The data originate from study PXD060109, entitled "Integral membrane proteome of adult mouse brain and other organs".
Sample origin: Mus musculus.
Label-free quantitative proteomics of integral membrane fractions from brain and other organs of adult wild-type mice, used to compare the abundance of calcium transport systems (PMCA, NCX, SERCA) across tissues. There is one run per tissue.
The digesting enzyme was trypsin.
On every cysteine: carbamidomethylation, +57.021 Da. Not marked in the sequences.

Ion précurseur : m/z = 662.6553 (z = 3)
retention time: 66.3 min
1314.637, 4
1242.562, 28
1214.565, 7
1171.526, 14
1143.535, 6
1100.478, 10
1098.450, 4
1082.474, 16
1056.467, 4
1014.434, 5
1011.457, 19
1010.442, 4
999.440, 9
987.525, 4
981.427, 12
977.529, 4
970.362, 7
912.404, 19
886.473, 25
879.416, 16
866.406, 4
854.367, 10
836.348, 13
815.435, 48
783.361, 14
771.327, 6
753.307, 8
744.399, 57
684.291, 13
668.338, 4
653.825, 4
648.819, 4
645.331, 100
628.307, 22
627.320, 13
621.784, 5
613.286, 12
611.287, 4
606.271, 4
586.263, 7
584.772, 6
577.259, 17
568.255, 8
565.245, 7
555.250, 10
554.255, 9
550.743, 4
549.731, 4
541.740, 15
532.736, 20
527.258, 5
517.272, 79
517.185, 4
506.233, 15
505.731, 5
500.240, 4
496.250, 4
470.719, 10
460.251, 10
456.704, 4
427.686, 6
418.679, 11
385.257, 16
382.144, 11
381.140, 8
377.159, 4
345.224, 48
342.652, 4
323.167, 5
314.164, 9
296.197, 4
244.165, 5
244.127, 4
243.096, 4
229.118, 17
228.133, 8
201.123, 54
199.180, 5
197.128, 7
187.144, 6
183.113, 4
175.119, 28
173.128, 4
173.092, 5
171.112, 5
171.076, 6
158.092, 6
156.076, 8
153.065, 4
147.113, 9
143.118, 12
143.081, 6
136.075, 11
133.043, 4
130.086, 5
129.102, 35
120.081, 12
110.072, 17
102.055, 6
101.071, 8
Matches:
  DLPREGDESTAAVQGN[Deamidated]GLR 99%
Theoretical neutral mass: 1984.9450 Da; Share of listed intensity explained: 63%; Cleavages seen: 13 of 18; Measured neutral mass: 1984.944 Da
Fragment ions: 101.071 = imm(Q); 102.055 = imm(E); 143.081 = int. AA; 143.118 = int. AV-CO; 158.092 = y1-NH3; 171.112 = int. AV; 173.092 = int. TA; 175.119 = y1; 201.123 = a2; 228.133 = int. VQ; 229.118 = b2; 244.127 = int. TAA; 323.167 = y6 2+; 345.224 = y3; 456.704 = b8 2+; 460.251 = y4; 500.240 = y5-NH3; 517.272 = y5; 541.740 = b10-H2O 2+; 550.743 = b10 2+; 555.250 = int. PREGD; 577.259 = b11-H2O 2+; 586.263 = b11 2+; 621.784 = b12 2+; 628.307 = y6-NH3; 645.331 = y6; 668.338 = b6; 684.291 = int. PREGDE; 744.399 = y7; 783.361 = b7; 815.435 = y8; 879.416 = y17 2+; 886.473 = y9; 912.404 = b8; 981.427 = b9-H2O; 987.525 = y10; 999.440 = b9; 1082.474 = b10-H2O; 1100.478 = b10; 1171.526 = b11; 1214.565 = a12; 1242.562 = b12